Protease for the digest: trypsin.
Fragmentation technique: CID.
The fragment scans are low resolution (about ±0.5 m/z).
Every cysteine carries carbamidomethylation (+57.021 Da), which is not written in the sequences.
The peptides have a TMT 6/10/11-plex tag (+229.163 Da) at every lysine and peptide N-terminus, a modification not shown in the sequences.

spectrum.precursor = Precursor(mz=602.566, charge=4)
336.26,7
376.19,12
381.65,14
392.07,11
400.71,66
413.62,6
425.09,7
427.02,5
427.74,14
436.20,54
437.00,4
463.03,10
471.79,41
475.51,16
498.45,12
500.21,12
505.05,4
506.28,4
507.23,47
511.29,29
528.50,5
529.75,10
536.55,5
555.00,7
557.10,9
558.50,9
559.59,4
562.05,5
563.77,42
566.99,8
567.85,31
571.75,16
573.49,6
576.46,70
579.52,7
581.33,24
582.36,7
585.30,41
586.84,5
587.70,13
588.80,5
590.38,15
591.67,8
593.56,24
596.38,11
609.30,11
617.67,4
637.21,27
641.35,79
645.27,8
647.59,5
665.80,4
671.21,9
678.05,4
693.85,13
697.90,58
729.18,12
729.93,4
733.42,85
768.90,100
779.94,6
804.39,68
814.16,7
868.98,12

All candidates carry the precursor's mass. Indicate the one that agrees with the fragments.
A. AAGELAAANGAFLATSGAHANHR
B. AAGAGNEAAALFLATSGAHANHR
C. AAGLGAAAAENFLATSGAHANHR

Option B: AAGAGNEAAALFLATSGAHANHR.

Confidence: very strong, 99%
Ion assignments:
  381.65 y7^2
  511.29 y10^2
  567.85 y11^2
  641.35 y12^2
  697.90 y13^2
  733.42 y14^2
  768.90 y15^2
  804.39 y16^2
  868.98 y17^2
  500.21 b4
  671.21 b6
  563.77 b11^2
  693.85 b13^2
  779.94 b15^2